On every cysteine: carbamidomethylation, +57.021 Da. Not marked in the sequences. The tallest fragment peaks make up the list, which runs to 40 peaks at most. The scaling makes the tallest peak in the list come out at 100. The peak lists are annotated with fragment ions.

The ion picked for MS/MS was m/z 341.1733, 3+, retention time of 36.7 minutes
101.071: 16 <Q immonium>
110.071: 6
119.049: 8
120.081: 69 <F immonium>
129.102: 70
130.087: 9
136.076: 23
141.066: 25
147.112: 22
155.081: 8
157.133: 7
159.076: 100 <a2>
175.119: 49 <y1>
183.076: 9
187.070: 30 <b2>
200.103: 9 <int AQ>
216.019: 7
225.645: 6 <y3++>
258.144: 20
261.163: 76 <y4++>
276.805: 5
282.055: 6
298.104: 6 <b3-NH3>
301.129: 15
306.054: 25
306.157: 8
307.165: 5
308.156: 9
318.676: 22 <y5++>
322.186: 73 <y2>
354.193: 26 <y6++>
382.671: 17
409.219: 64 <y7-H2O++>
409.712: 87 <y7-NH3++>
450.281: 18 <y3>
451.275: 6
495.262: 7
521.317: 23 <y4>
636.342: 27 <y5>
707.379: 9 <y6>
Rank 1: DAQADAKFR, probability 0.90
Elemental formula: C43H68N14O15
Calculated mass: 1020.4989 Da
Error: -0.8 ppm
Intensity explained: 69%
Bond coverage: 7 of 8

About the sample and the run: Sample: Homo sapiens. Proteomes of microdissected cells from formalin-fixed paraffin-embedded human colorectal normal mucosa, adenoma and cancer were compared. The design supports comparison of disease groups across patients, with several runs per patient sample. Recorded for this sample: material: colorectal tissue, microdissected cells (FFPE); clinical group: normal mucosa. The enzyme used for digestion was trypsin. For these spectra the fragmentation method was HCD.